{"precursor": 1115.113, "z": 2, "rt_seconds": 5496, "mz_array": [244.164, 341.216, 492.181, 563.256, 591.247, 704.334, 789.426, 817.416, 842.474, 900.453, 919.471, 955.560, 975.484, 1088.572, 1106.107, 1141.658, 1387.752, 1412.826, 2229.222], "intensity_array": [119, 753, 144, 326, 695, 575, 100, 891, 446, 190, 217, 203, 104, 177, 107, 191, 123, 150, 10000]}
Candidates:
  (pyro)-QHDAGVLITGLSVLPGYAIPPK (90%)
Elemental formula: C104H165N25O29; Calculated monoisotopic mass: 2228.2205 Da; Share of listed intensity explained: 98%; Bond coverage: 10 of 21; Measured neutral mass: 2228.211 Da
Fragment annotation:
| m/z | ion |
|---|---|
| 244.164 | y2 |
| 341.216 | y3 |
| 842.474 | y8 |
| 955.560 | y9 |
| 1141.658 | y11 |
| 492.181 | b5 |
| 591.247 | b6 |
| 704.334 | b7 |
| 817.416 | b8 |
| 975.484 | b10 |
| 1088.572 | b11 |
| 1387.752 | b14 |
| 900.453 | b9-H2O |
| 563.256 | a6 |
| 789.426 | a8 |
| 1106.107 | prec-H2O++ |
| 2229.222 | prec |

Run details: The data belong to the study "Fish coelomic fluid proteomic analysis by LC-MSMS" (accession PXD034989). Peptides were produced with trypsin as the protease. Instrument: timsTOF Pro.